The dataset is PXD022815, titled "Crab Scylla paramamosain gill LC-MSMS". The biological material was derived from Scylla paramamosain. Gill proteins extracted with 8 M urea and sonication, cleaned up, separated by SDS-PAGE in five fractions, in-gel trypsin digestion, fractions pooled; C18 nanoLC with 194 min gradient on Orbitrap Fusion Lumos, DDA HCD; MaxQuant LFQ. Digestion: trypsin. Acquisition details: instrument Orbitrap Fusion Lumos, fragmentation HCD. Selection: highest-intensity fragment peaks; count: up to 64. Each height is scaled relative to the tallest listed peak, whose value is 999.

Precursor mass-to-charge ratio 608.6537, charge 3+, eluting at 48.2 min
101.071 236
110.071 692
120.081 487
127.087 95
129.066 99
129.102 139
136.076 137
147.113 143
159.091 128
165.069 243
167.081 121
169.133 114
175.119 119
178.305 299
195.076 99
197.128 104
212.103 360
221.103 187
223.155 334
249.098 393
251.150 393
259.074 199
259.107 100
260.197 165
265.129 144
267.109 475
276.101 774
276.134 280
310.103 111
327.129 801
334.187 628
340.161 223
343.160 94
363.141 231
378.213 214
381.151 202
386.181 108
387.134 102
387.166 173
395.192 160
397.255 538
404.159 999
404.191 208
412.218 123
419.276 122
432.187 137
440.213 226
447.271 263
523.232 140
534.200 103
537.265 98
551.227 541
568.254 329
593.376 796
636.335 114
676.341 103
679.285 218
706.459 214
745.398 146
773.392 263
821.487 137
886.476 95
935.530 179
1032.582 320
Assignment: M[Oxidation]QQFQIPNDLPVHIK (secure, 99%)
PTMs: oxidation on M1
Molecular formula: C82H130N22O23S
Mass error: -0.4 ppm
Matched intensity: 69%
Protein match: Uncharacterized protein (O3P69_001610, A0AAW0V3E9)
Species: Scylla paramamosain
Residues whose order the peaks leave open: M1-Q2, P11-V12
Peak assignments:
- 404.159: b3
- 327.129: internal PND
- 593.376: y5
- 276.101: b2
- 110.071: H immonium
- 334.187: internal PVH
- 551.227: b4
- 397.255: y3
- 120.081: F immonium
- 251.150: internal HI
- 212.103: b2-CH4SO
- 223.155: internal HI-CO
- 1032.582: y9
- 276.134: internal QF
- 447.271: internal LPVH
- 101.071: Q immonium
- 440.213: internal IPND
- 340.161: b3-CH4SO
- 679.285: b5
- 706.459: y6
- 404.191: internal QQF
- 259.074: b2-NH3
- 935.530: y8
- 260.197: y2
- 147.113: y1
- 523.232: a4
- 129.102: y1-H2O
- 821.487: y7
- 636.335: internal PNDLPV
- 169.133: internal PV-CO
- 197.128: internal PV
- 534.200: b4-NH3
- 387.134: b3-NH3
- 537.265: internal PNDLP
- 343.160: internal NDL